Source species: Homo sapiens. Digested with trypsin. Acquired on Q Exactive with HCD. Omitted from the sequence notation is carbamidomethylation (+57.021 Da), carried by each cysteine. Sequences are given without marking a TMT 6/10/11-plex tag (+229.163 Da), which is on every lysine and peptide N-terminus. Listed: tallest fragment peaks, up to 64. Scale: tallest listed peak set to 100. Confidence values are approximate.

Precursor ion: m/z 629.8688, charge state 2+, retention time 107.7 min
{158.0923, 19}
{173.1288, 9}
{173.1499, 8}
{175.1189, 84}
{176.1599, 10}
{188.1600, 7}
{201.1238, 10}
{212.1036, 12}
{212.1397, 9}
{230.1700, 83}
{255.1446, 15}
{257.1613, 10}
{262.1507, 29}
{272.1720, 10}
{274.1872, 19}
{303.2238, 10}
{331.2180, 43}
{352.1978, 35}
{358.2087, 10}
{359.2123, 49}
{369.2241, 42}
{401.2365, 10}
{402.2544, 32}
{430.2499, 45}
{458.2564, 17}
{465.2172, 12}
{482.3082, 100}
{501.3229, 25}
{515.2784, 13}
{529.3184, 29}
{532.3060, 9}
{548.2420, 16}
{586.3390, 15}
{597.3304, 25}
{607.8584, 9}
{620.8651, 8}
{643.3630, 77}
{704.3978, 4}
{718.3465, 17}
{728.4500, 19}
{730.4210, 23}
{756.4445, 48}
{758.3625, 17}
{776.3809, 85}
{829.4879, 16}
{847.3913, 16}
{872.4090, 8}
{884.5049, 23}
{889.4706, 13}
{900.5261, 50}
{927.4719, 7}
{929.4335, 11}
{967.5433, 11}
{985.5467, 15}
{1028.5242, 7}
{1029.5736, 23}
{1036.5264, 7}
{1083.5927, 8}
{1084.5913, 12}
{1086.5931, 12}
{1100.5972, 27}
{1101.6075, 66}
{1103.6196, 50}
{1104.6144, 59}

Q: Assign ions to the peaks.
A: 175.12 [y1 +R]; 274.19 [y2 +V]; 730.42 [y7]; 829.49 [y8 +V]; 900.53 [y9 +A]; 359.21 [b1 +E]; 430.25 [b2 +A]; 529.32 [b3 +V]; 586.34 [b4 +G]; 643.36 [b5 +G]; 756.44 [b6 +L]; 884.50 [b7 +Q]; 985.55 [b8 +T]; 158.09 [y1-NH3]; 257.16 [y2-NH3]; 358.21 [y3-NH3]; 967.54 [b8-H2O]; 331.22 [a1]; 402.25 [a2]; 501.32 [a3]; 728.45 [a6]; 620.87 [prec-H2O++]; 173.13 [int(TV-CO)]; 201.12 [int(TV)]; 230.17 [tag ion]

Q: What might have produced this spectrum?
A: EAVGGLQTVR
ID confidence: 99%
Lower-ranked matches: none in contention
Probably mixed in: TAVCDIPPR, 2+, precursor 629.35. Ions: 272.17 [y2]; 369.22 [y3]; 482.31 [y4]; 776.38 [b5]; 889.47 [b6]; 927.47 [y8]